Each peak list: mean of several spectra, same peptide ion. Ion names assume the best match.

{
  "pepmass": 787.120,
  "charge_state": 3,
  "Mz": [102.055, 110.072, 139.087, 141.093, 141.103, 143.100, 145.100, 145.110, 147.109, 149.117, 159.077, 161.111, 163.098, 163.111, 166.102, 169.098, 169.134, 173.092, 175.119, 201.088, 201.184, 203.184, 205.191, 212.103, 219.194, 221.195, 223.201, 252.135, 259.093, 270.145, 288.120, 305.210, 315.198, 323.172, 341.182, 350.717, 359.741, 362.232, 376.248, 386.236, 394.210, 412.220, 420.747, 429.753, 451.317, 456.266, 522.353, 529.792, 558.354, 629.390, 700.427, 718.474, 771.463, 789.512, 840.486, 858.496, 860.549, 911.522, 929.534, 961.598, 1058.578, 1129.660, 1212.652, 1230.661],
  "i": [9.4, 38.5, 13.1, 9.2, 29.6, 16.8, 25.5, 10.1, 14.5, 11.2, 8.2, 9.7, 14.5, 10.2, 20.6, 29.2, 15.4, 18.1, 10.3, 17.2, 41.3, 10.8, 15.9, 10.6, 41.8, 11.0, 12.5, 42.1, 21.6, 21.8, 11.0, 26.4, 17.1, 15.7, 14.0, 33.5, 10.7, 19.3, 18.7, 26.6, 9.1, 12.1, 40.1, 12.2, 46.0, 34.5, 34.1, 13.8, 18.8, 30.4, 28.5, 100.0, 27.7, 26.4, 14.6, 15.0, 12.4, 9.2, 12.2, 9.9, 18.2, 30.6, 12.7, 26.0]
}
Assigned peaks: 451.317 y1, 522.353 y2, 718.474 y4, 359.741 y4(2+), 789.512 y5, 860.549 y6, 961.598 y7, 362.232 b1, 558.354 b3, 629.390 b4, 700.427 b5, 771.463 b6, 858.496 b7, 929.534 b8, 1058.578 b9, 1230.661 b11, 840.486 b7-H2O, 911.522 b8-H2O, 1212.652 b11-H2O, 252.135 int. ATP-H2O, 270.145 int. ATP, 288.120 int. SAE, 341.182 int. ATPA, 412.220 int. PATAA, 102.055 immonium E, 305.210 whole tag
Rank 1: (+304.21)-GPVAAASAEATPATAAPVAK(+304.21) [0.99]
Mods: an iTRAQ 8-plex tag on the N-terminus and an iTRAQ 8-plex tag on K20; Molecular formula: C90[13C]14H175N27[15N]2O32; Cleavages seen: 15 of 19; Residues the ladder does not order: P2-V3, A10-T11, P12-A13, P17-V18

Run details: Sample origin: Escherichia coli. Fragmentation: HCD.